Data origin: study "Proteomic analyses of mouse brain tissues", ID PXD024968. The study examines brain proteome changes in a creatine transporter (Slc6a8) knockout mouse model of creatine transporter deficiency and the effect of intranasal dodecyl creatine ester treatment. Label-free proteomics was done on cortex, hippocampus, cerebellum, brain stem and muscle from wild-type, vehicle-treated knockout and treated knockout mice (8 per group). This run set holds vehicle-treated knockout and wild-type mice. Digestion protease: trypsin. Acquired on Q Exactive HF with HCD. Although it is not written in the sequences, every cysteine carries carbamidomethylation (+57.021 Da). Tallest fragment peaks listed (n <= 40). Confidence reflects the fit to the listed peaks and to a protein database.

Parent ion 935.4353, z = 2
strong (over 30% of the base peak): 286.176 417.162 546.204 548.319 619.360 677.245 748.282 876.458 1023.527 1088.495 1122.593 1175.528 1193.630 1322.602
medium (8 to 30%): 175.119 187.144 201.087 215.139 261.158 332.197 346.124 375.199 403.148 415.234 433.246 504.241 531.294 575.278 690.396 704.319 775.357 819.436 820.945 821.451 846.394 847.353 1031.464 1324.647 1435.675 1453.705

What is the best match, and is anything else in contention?
[+42.0106]-SSDAEMAIFGEAAPYLR
P(correct): 99%

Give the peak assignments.
175.119 is y1 +R, 548.319 is y4 +PYL, 619.360 is y5 +A, 690.396 is y6 +A, 819.436 is y7 +E, 876.458 is y8 +G, 1023.527 is y9 +F, 403.148 is b4, 847.353 is b8, 531.294 is y4-17, 332.197 is internal AIF

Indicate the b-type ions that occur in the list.
b4 and b8.

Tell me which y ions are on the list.
y1, y4, y5, y6, y7, y8 and y9.

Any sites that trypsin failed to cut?
No.